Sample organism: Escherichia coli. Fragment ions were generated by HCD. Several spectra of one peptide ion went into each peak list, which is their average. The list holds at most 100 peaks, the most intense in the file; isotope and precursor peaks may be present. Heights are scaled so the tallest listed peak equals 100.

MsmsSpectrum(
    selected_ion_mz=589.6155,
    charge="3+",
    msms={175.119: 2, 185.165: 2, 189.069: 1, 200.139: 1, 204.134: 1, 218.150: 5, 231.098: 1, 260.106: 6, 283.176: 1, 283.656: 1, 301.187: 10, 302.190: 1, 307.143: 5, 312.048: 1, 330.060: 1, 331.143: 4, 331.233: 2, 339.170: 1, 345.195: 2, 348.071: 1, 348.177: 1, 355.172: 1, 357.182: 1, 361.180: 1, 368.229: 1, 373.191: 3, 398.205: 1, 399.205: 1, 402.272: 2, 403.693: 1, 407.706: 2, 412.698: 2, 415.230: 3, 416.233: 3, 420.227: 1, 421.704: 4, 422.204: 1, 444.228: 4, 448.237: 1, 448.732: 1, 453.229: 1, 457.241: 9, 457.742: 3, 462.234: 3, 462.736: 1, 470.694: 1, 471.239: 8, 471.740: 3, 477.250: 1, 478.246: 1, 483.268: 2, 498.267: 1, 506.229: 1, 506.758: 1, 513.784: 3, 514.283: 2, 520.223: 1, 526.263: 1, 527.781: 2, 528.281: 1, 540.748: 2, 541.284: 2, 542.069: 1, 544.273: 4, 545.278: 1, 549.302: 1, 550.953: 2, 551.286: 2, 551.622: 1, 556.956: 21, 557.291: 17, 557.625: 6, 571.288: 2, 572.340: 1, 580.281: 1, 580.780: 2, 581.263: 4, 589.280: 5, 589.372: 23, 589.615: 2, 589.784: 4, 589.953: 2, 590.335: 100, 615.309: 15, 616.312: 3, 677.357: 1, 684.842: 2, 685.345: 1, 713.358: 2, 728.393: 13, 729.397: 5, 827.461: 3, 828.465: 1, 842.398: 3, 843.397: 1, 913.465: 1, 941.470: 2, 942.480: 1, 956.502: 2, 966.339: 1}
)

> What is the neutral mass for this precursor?
The value is 1765.825 Da, the product of (m/z − 1.00728) and 3.

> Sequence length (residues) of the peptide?
The peptide is 15 residues long.

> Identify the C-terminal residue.
Lysine [K].

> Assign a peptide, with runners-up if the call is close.
S[+79.9663]REKTEEVIAENPGK
ID confidence: 90%
Other possibilities: SREKT[+79.9663]EEVIAENPGK, 5%

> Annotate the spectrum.
y2 at 204.134; int TE at 231.098; y3-H2O at 283.176; y3 at 301.187; y3 isotope at 302.190; b3-H3PO4 at 355.172; b6-H3PO4++ at 357.182; y4-NH3 at 398.205; y4 at 415.230; b7-H3PO4++ at 421.704; b7-H3PO4++ isotope at 422.204; b7++ at 470.694; b8-H3PO4++ at 471.239; b8-H3PO4++ isotope at 471.740; b4-H3PO4 at 483.268; b8++ at 520.223; y5-H2O at 526.263; b9-H3PO4++ at 527.781; b9-H3PO4++ isotope at 528.281; y5 at 544.273; y5 isotope at 545.278; precursor-H3PO4+++ at 556.956; precursor-H3PO4+++ isotope at 557.291; precursor-H3PO4+++ 2nd isotope at 557.625; precursor+++ at 589.615; precursor+++ isotope at 589.953; y6 at 615.309; y6 isotope at 616.312; b12-H3PO4++ at 684.842; b12-H3PO4++ isotope at 685.345; b6-H3PO4 at 713.358; y7 at 728.393; y7 isotope at 729.397; y8 at 827.461; y8 isotope at 828.465; b7-H3PO4 at 842.398; b7-H3PO4 isotope at 843.397; b8-H3PO4 at 941.470; b8-H3PO4 isotope at 942.480; y9 at 956.502

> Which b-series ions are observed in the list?
b7 and b8.

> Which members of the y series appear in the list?
y2, y3, y4, y5, y6, y7, y8 and y9.

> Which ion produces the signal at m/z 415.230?
The signal at m/z 415.230 is annotated y4: the last 4 residues (NPGK), charge 1+.

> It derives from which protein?
6-phosphogluconate dehydrogenase, decarboxylating (gnd, P00350), residues 35 to 49.